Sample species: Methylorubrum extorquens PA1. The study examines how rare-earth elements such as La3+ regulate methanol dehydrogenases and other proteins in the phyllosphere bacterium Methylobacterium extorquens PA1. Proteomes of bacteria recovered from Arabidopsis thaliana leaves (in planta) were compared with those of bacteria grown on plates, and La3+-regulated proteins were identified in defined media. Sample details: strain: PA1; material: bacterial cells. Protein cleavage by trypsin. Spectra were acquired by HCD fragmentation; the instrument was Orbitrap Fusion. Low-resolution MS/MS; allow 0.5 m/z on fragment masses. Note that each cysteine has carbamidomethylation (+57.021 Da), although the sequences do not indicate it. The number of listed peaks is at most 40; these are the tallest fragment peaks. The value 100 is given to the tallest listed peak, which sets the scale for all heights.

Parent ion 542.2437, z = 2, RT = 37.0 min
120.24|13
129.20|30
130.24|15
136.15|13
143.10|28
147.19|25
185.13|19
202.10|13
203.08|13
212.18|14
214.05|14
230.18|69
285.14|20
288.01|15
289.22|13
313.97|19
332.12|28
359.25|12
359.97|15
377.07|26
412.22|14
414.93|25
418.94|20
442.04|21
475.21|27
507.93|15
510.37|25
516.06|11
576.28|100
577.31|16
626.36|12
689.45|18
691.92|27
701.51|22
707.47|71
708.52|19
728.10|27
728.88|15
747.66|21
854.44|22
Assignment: DNFMTADAAK (prob. 99%)
PTMs: none
Formula: C45H70N12O17S
Explained intensity: 50%
Cleavages seen: 5 of 9
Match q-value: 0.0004
Explained peaks:
y1 147.19
y5 475.21
y6 576.28
y7 707.47
y8 854.44
b2 230.18
b3 377.07
y1-H2O 129.20
y7-H2O 689.45
b2-H2O 212.18
b3-H2O 359.25
a2 202.10
immonium F 120.24
y6+i 577.31
y7+i 708.52